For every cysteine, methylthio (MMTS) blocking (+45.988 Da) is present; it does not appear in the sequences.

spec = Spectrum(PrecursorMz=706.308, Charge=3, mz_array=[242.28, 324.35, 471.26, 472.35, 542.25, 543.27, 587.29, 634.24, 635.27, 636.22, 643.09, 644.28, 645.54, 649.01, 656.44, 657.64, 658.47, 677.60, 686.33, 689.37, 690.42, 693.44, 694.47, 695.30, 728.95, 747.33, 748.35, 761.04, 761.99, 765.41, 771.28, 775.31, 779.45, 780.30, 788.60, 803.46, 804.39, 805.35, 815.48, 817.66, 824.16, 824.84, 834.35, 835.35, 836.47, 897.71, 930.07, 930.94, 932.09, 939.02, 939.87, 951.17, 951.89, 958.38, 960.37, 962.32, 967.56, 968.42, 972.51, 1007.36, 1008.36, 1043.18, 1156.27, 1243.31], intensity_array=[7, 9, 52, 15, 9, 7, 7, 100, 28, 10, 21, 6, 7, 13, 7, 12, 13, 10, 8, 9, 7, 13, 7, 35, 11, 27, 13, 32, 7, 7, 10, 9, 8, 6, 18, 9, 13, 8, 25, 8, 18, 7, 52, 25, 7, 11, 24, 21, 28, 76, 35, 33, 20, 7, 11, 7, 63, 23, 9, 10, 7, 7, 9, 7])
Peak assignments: y3 = 471.26; y4 = 542.25; y5 = 643.09; y11++ = 657.64; y16++ = 960.37; b8 = 932.09; b14++ = 788.60; b15++ = 824.16; b16++ = 897.71; b13-H2O++ = 728.95; b14-H2O++ = 779.45; a7 = 775.31; y6 or y13++ = 771.28; y3 isotope = 472.35; y5 isotope = 644.28
Ranked matches:
1) VVDCLNIEDLGEQTAFCR [secure, 99%]
Theoretical neutral mass: 2115.9098 Da; Cleavages seen: 7 of 17; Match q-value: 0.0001; Organism: Bemisia tabaci; Stretches of unproven order: D3-I7, D9-Q13, C17-R18

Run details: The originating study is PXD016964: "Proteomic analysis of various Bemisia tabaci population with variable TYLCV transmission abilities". Source species: Bemisia tabaci. enzyme=trypsin. The mass spectrometer used for acquisition was LTQ Orbitrap Velos. The fragment scans are low resolution (about ±0.5 m/z).